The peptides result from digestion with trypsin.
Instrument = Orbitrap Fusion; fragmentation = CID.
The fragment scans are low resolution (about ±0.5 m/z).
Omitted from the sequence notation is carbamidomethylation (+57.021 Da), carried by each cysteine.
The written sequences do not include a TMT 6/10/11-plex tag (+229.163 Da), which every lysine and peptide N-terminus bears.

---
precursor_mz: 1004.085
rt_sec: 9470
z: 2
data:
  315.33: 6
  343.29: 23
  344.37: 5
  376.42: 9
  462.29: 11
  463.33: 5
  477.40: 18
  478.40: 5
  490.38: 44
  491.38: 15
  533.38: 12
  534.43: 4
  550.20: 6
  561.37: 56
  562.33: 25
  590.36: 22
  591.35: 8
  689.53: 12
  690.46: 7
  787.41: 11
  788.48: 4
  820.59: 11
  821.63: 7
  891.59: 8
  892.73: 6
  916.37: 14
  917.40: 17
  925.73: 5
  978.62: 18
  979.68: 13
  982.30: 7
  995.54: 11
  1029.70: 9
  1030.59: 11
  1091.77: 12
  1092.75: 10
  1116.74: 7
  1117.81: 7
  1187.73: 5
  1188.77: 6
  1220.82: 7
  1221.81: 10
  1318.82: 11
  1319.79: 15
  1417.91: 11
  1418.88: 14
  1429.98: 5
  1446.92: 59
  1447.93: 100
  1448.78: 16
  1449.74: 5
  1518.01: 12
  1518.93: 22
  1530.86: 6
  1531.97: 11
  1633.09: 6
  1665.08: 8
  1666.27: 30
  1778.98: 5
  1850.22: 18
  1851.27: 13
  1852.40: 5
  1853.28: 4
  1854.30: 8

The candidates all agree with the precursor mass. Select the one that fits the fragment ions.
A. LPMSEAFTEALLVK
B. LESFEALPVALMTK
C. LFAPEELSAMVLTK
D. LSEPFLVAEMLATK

LFAPEELSAMVLTK, candidate C.

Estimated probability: 0.99
Assignments:
* 376.42 = y1+ +K
* 477.40 = y2+ +T
* 590.36 = y3+ +L
* 689.53 = y4+ +V
* 820.59 = y5+ +M
* 891.59 = y6+ +A
* 978.62 = y7+ +S
* 1091.77 = y8+ +L
* 1220.82 = y9+ +E
* 1446.92 = y11+ +PE
* 1518.01 = y12+ +A
* 1665.08 = y13+ +F
* 343.29 = b1+ +L
* 490.38 = b2+ +F
* 561.37 = b3+ +A
* 787.41 = b5+ +PE
* 1029.70 = b7+ +EL
* 1116.74 = b8+ +S
* 1187.73 = b9+ +A
* 1318.82 = b10+ +M
* 1417.91 = b11+ +V
* 1530.86 = b12+ +L
* 315.33 = a1+
* 462.29 = a2+
* 533.38 = a3+
* 478.40 = y2+ 13C
* 491.38 = b2+ 13C
* 562.33 = b3+ 13C
* 591.35 = y3+ 13C
* 788.48 = b5+ 13C
* 821.63 = y5+ 13C
* 892.73 = y6+ 13C
* 979.68 = y7+ 13C
* 1092.75 = y8+ 13C